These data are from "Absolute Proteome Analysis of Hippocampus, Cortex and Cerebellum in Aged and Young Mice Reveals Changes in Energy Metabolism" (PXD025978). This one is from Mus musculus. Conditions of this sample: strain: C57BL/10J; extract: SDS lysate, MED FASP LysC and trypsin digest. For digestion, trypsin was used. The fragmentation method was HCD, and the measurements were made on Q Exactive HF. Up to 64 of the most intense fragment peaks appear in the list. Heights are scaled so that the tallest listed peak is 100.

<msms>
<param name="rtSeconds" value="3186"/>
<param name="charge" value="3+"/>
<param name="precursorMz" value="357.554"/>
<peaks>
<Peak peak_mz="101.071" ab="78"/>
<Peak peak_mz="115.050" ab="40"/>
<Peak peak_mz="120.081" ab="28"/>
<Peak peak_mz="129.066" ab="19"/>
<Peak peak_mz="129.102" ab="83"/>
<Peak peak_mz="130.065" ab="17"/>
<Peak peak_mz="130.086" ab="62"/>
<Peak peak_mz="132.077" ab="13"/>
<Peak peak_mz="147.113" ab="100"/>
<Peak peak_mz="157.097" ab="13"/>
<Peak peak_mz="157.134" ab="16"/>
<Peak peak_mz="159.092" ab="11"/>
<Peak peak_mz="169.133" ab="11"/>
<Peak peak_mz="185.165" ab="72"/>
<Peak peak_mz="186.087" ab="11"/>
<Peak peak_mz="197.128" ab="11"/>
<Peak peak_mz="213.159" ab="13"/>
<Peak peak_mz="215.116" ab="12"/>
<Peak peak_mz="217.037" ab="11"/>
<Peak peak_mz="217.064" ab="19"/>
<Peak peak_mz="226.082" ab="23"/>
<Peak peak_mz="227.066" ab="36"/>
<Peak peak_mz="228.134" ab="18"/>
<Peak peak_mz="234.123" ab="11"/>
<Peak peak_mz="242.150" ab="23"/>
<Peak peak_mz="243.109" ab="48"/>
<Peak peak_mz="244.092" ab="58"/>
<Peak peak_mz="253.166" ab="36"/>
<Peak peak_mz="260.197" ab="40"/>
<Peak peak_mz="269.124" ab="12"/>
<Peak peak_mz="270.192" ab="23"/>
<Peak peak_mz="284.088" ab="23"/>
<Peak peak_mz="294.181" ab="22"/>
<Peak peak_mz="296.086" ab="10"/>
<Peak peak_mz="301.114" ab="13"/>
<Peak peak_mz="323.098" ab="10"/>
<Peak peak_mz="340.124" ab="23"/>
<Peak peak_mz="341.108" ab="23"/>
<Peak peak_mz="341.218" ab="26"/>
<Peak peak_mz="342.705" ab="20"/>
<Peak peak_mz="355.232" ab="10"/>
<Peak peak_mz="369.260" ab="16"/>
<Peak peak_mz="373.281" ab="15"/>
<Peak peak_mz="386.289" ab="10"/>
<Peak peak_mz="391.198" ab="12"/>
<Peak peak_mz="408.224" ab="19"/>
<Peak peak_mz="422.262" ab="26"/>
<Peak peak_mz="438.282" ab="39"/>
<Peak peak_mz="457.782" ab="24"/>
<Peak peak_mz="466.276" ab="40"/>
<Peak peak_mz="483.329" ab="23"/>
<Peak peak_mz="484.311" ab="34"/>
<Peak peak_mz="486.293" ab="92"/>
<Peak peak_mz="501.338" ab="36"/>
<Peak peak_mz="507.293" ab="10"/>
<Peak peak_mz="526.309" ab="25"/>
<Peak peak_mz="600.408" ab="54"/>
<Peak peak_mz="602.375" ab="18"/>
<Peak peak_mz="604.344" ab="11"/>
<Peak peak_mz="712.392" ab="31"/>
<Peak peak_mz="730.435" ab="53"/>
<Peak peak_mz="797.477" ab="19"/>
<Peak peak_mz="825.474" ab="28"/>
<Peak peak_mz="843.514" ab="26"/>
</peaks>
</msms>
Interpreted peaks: 101.071 [imm Q] | 129.102 [a2] | 130.086 [y1-NH3] | 147.113 [y1] | 157.097 [b2] | 159.092 [imm W] | 228.134 [b3] | 242.150 [int(GAI)] | 260.197 [y2] | 341.218 [b4] | 422.262 [y6^2] | 457.782 [y7^2] | 486.293 [y8^2] | 602.375 [y4] | 730.435 [y5] | 843.514 [y6]
Candidate: VGAIQRWLK (confidence 99%)
Modifications: none
Elemental formula: C50H83N15O11
Bonds covered: 7 of 8
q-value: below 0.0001
Taxon: Mus musculus
Residues whose order the peaks leave open: R6-W7